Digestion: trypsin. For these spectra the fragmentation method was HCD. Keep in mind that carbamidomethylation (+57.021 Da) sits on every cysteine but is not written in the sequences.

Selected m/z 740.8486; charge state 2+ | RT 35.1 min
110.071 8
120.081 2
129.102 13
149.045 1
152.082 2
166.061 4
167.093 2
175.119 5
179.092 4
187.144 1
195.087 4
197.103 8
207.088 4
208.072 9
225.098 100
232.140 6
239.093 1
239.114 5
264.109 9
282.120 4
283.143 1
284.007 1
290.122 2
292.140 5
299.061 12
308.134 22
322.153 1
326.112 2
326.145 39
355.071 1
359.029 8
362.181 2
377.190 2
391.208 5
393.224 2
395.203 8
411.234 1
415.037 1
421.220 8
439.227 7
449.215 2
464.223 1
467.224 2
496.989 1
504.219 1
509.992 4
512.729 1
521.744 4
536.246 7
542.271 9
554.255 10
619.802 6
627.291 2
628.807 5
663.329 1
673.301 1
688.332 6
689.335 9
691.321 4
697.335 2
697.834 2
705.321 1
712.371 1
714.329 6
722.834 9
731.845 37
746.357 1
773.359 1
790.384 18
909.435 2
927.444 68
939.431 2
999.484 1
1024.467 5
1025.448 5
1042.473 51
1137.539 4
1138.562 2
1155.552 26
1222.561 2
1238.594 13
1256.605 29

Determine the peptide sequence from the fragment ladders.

Precursor record: m/z 740.8486 | charge 2+ | neutral mass 1479.683 Da.

y series | from C-terminus | start H2O + H+ (19.018):
y1 175.119: +156.101 = R
y2 232.140: +57.021 = G
y3 395.203: +163.063 = Y
y4 542.271: +147.068 = F
y5 689.335: +147.064 = F
y6 790.384: +101.049 = T
y7 927.444: +137.060 = H
y8 1042.473: +115.029 = perhaps D
y9 1155.552: +113.079 = L/I
y10 1256.605: +101.053 = T
Spacing between the final y ion and MH+: 224.08 = perhaps H + S (order unknown)

The b ions, taken from the N-terminus, build up from a proton (1.007):
b2 225.098: +224.091 = perhaps H + S (order unknown)
b3 326.145: +101.047 = T
b4 439.227: +113.082 = L/I
b5 554.255: +115.028 = perhaps D
b6 691.321: +137.066 = H
b8 939.431: +248.110 = perhaps F + T (order unknown)

So far the sequence reads <224.091>TL<115.028>HTFFYGR, with masses in place of the unread parts. I and L are not distinguished.

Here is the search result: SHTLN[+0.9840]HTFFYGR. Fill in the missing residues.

- SH: calculated 224.091, observed 224.091
- N[+0.9840]: calculated 115.027, observed 115.028
Its calculated mass is 1479.690 Da, and the precursor gives 1479.683.

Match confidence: 0.99
Peak assignments:
* 110.07 = H immonium
* 120.08 = F immonium
* 175.12 = y1
* 197.10 = a2
* 207.09 = b2-H2O
* 225.10 = b2
* 232.14 = y2
* 239.11 = int. HT
* 308.13 = b3-H2O
* 326.15 = b3
* 377.19 = y3-H2O
* 395.20 = y3
* 411.23 = a4
* 421.22 = b4-H2O
* 439.23 = b4
* 464.22 = y7^2+
* 467.22 = int. HTLN[+0.9840]
* 512.73 = y8-H2O^2+
* 521.74 = y8^2+
* 536.25 = b5-H2O
* 542.27 = y4
* 554.26 = b5
* 619.80 = y10-H2O^2+
* 628.81 = y10^2+
* 673.30 = b6-H2O
* 688.33 = y11-H2O^2+
* 689.34 = y5
* 691.32 = b6
* 697.34 = y11^2+
* 697.83 = y11^2+ iso1
* 731.85 = precursor-H2O^2+
* 773.36 = y6-NH3
* 790.38 = y6
* 909.44 = y7-H2O
* 927.44 = y7
* 939.43 = b8
* 1024.47 = y8-H2O
* 1025.45 = y8-NH3
* 1042.47 = y8
* 1137.54 = y9-H2O
* 1155.55 = y9
* 1238.59 = y10-H2O
* 1256.61 = y10